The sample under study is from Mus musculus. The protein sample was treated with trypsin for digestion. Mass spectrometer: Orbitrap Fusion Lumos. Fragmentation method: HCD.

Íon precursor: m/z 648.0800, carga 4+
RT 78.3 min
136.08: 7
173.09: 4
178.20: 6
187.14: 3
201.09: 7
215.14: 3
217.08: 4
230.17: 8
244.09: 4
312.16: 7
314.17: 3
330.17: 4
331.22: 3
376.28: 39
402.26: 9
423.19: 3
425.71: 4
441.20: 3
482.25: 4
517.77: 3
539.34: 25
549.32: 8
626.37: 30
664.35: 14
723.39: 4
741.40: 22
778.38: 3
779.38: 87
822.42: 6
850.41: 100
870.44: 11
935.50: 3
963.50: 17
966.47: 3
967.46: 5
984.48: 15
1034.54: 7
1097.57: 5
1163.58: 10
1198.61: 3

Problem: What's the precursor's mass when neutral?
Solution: That works out to 2588.291 Da: (m/z − 1.00728) × 4.

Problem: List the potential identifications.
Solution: [+229.1629]-TAFDDAIAELDTLNEDSYK[+229.1629]
Posterior probability: 99%
Lower-ranked matches: n/a

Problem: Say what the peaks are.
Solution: 850.41 b6+; 779.38 b5+; 376.28 y1+; 626.37 y3+; 539.34 y2+; 741.40 y4+; 963.50 b7+; 984.48 y6+; 664.35 b4+; 870.44 y5+; 1163.58 b9+; 402.26 b2+; 549.32 b3+; 230.17 cleaved tag; 136.08 imm(Y); 201.09 internal AE; 1034.54 b8+; 312.16 internal LDT-H2O; 822.42 a6+; 1097.57 y7+; 967.46 y6-NH3+; 330.17 internal LDT; 217.08 internal DT; 723.39 y4-H2O+; 173.09 internal AE-CO; 244.09 internal NE; 187.14 internal TL-CO; 331.22 b1+; 215.14 internal TL; 314.17 internal IAE; 966.47 y6-H2O+; 935.50 a7+; 1198.61 y8+